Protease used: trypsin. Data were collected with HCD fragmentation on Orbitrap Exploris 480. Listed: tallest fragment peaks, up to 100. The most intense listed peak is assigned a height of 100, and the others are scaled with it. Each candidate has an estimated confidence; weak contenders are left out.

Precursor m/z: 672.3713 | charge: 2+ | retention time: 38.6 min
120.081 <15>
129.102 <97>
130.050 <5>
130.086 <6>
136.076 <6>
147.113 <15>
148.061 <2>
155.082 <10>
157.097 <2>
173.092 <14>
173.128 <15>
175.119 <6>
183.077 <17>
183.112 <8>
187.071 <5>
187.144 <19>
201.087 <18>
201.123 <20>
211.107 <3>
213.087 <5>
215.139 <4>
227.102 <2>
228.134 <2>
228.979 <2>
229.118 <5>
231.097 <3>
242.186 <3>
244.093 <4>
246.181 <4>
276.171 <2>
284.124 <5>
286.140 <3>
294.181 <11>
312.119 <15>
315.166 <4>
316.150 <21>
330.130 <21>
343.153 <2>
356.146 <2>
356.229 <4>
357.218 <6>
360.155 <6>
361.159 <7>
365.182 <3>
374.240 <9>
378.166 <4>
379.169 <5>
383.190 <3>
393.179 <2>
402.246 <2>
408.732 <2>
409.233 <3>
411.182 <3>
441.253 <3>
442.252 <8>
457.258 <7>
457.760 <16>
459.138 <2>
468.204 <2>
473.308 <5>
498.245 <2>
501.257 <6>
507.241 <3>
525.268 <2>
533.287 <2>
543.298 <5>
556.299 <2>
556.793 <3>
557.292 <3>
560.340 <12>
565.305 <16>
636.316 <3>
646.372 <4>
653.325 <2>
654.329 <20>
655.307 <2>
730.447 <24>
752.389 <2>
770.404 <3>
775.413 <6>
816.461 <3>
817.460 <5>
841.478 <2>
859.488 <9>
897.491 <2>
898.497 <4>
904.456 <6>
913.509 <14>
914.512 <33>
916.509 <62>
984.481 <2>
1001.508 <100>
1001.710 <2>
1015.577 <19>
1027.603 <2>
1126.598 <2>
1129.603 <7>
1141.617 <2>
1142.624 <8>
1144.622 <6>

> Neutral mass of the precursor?
Subtract 1.00728 from the m/z and multiply the result by 2: 1342.728 Da.

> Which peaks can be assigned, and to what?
{"175.119": "y1", "187.144": "a2", "215.139": "b2", "356.146": "internal PEE", "402.246": "y3", "501.257": "y8 2+", "533.287": "y4", "556.299": "y9-H2O 2+", "556.793": "y9-NH3 2+", "557.292": "y9-NH3 2+ isotope", "565.305": "y9 2+", "646.372": "y5", "775.413": "y6", "904.456": "y7", "984.481": "y8-NH3", "1001.508": "y8", "1129.603": "y9"}

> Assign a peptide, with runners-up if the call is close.
TLKPEELMQVR, probability 99%
Probably co-isolated: TVDIPPQTTITR (2+), giving b2 201.123, b3 316.150, y7 816.461, y8 913.509, y10 1141.617